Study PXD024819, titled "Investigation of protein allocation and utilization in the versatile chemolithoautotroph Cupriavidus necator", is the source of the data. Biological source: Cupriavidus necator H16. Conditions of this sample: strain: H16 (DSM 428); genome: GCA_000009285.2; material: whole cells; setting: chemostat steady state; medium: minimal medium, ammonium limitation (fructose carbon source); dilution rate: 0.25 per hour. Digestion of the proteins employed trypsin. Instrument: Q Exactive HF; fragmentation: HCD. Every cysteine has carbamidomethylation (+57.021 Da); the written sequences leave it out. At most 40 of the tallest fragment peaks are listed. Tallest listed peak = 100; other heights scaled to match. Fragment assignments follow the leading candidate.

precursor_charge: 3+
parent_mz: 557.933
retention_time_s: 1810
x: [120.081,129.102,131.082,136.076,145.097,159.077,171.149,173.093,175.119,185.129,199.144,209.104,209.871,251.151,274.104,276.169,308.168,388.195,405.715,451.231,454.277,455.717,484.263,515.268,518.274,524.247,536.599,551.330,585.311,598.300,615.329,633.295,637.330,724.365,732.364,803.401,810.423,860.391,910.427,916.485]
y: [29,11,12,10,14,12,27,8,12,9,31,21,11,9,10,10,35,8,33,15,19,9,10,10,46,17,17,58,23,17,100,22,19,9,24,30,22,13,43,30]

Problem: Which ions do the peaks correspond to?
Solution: a2 (131.082), b2 (159.077), y1 (175.119), b3 (274.104), y5-CH4SO^2 (276.169), y5^2 (308.168), y4-CH4SO (454.277), b9^2 (455.717), y4 (518.274), b5 (524.247), p-CH4SO^3 (536.599), y5-CH4SO (551.330), y5-NH3 (598.300), y5 (615.329), b6 (637.330), b7 (724.365), b9 (910.427)

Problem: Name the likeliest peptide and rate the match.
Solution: {"ASDLHLSADM[+15.9949]PPM[+15.9949]VR": 0.99}